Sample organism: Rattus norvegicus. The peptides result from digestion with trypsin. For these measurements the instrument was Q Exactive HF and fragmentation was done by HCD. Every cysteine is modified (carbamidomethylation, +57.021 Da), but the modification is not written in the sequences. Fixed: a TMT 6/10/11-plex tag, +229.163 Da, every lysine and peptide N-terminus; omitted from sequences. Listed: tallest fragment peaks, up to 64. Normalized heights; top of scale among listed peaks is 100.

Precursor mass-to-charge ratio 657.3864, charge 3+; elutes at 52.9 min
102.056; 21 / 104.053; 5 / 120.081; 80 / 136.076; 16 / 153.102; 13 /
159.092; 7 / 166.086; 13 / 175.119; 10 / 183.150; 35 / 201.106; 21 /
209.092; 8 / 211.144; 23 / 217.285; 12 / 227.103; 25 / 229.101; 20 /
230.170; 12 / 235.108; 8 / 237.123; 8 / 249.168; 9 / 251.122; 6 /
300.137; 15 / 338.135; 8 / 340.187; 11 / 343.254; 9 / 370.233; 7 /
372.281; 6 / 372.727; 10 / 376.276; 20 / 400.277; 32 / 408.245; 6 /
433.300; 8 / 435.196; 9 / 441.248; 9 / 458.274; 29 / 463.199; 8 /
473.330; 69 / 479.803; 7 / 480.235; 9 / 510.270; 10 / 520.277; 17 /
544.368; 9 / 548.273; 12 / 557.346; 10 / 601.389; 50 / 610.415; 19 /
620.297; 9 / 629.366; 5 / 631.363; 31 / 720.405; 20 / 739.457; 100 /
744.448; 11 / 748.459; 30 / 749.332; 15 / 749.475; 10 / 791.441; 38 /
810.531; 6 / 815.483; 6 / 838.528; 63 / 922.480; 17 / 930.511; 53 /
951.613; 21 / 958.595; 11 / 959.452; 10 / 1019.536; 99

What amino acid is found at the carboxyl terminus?
Arginine, written R.

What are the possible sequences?
GIPIEVIPMAYVPVSR - near certain

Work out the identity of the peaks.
[(175.119, "y1"), (458.274, "y4"), (557.346, "y5"), (720.405, "y6"), (791.441, "y7"), (922.480, "y8"), (1019.536, "y9"), (510.270, "y9^2"), (400.277, "b2"), (610.415, "b4"), (739.457, "b5"), (838.528, "b6"), (951.613, "b7"), (441.248, "y4-NH3"), (372.281, "a2"), (810.531, "a6"), (300.137, "int(PMA)"), (340.187, "int(PIE)"), (463.199, "int(PMAY)"), (102.056, "Imm-E"), (104.053, "Imm-M"), (136.076, "Imm-Y"), (230.170, "cleaved tag")]

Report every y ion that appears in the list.
y1, y4, y5, y6, y7, y8 and y9.

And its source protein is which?
Ribose-5-phosphate isomerase (Rpia, D4A7L6), residues 205 to 220.

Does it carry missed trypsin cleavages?
No site was missed.

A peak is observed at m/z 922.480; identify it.
You are looking at y8 at m/z 922.480, which corresponds to the last 8 residues (MAYVPVSR), charge 1+.